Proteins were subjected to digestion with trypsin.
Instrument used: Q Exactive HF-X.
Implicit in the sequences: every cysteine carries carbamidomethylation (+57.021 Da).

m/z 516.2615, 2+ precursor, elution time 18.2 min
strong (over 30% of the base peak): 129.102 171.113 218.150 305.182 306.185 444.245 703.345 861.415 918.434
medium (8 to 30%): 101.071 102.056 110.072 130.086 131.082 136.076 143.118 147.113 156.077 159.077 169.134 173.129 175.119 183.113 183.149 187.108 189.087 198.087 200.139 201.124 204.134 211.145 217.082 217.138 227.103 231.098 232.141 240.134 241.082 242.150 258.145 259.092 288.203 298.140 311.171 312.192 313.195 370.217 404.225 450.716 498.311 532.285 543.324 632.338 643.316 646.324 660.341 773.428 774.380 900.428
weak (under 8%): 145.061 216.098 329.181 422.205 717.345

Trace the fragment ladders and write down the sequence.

Precursor (2+) at m/z 516.2615: neutral mass 1030.508 Da.

Here is the y series, read from the C-terminus and starting from water plus a proton (19.018):
y1 147.113: +128.095 = K
y2 218.150: +71.037 = A
y4 444.245: +226.095 = maybe E + P; order not shown
y6 646.324: +202.079 = maybe A + M, or T + T; order not shown
y7 703.345: +57.021 = G
y8 774.380: +71.035 = A
y9 861.415: +87.035 = S
y10 918.434: +57.019 = G
From the last y ion to the whole peptide (MH+): 113.08 = L/I

b ions: N-terminus first, starting mass one proton (1.007):
b2 171.113: +170.106 = maybe A + V, or G + L/I; order not shown
b3 258.145: +87.032 = S
b4 329.181: +71.036 = A

These steps get as far as LGSAG<202.079><226.095>AK, leaving the gaps open. Each L may be isoleucine.

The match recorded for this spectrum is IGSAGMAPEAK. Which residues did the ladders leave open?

202.079 = MA (calculated 202.078)
226.095 = PE (calculated 226.095)
Peptide mass: 1030.512 Da (calculated).

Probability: 99%
Labelled peaks:
| m/z | ion |
|---|---|
| 102.056 | E immonium |
| 129.102 | y1-H2O |
| 130.086 | y1-NH3 |
| 131.082 | internal SA-CO |
| 143.118 | a2 |
| 145.061 | internal GS |
| 147.113 | y1 |
| 159.077 | internal SA |
| 171.113 | b2 |
| 198.087 | internal GSA-H2O |
| 200.139 | y2-H2O |
| 201.124 | y2-NH3 |
| 216.098 | internal GSA |
| 218.150 | y2 |
| 227.103 | internal PE |
| 240.134 | b3-H2O |
| 258.145 | b3 |
| 298.140 | internal APE |
| 311.171 | b4-H2O |
| 329.181 | b4 |
| 422.205 | y9-H2O++ |
| 444.245 | y4 |
| 450.716 | y10-H2O++ |
| 646.324 | y6 |
| 703.345 | y7 |
| 774.380 | y8 |
| 861.415 | y9 |
| 900.428 | y10-H2O |
| 918.434 | y10 |